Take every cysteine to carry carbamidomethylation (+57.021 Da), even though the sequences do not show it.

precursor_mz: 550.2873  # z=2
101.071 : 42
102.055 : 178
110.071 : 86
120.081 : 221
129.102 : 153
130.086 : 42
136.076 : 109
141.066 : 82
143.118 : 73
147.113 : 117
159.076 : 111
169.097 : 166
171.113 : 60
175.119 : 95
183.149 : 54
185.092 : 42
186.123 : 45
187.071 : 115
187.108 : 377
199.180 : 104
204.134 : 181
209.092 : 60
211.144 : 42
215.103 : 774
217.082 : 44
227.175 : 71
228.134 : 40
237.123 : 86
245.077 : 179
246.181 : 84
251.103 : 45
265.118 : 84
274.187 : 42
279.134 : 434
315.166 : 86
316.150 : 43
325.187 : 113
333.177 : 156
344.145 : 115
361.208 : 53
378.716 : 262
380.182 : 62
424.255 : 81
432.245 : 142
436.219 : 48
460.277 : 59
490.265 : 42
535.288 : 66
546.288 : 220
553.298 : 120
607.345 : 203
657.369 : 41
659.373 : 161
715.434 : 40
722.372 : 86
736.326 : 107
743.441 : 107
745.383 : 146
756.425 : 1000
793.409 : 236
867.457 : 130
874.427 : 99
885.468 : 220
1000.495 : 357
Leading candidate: VDEPLNVEGK
ID confidence: confident
Also possible: none close
Calculated monoisotopic mass: 1098.5557 Da; Error: +3.9 ppm; Backbone bonds with an ion: 9 of 9; Order not fixed by the main ion series: none
Annotated peaks: 147.113: y(1), 204.134: y(2), 333.177: y(3), 432.245: y(4), 546.288: y(5), 659.373: y(6), 756.425: y(7), 378.716: y(7)^2, 885.468: y(8), 1000.495: y(9), 215.103: b(2), 344.145: b(3), 129.102: y(1)-H2O, 130.086: y(1)-NH3, 186.123: y(2)-H2O, 315.166: y(3)-H2O, 867.457: y(8)-H2O, 187.108: a(2), 316.150: a(3), 159.076: internal EG-CO, 183.149: internal PL-CO, 187.071: internal EG, 211.144: internal PL, 217.082: internal DE-CO, 228.134: internal LN, 245.077: internal DE, 325.187: internal PLN, 424.255: internal PLNV, 553.298: internal PLNVE, 102.055: immonium E

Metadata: Proteolysis was carried out with trypsin. Instrument used: Orbitrap Exploris 480. Fragmentation used: HCD.